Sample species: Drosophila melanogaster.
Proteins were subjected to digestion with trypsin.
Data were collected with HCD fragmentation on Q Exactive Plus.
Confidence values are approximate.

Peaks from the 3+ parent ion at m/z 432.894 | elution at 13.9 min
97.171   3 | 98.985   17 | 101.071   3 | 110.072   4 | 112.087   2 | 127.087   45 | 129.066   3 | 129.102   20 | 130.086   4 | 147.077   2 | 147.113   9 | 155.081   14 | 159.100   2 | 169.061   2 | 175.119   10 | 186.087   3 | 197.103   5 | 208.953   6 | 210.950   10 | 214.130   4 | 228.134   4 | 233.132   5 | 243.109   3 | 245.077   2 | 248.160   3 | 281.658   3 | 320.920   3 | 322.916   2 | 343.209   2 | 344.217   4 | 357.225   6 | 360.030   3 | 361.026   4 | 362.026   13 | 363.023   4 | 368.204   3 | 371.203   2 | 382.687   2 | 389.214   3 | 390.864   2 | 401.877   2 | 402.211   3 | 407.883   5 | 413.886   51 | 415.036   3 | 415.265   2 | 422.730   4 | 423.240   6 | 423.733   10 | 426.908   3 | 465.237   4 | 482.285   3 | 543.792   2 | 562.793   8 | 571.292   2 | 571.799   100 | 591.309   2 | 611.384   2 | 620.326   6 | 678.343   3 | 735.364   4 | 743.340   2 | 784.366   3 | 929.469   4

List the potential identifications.
GPGRPPGSTNQTK
ID confidence: high
Next best: none found

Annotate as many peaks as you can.
y(1) 147.113, y(2) 248.160, y(5) 591.309, y(6) 678.343, y(7) 735.364, y(9) 929.469, y(9)²⁺ 465.237, y(11)²⁺ 571.799, y(12)²⁺ 620.326, y(12)³⁺ 413.886, b(2) 155.081, b(4) 368.204, b(5)²⁺ 233.132, b(6)²⁺ 281.658, y(1)-H2O 129.102, y(1)-NH3 130.086, y(11)-H2O²⁺ 562.793, a(2) 127.087, internal GR 214.130, internal NQ 243.109, imm. Q 101.071, imm. R-NH3 112.087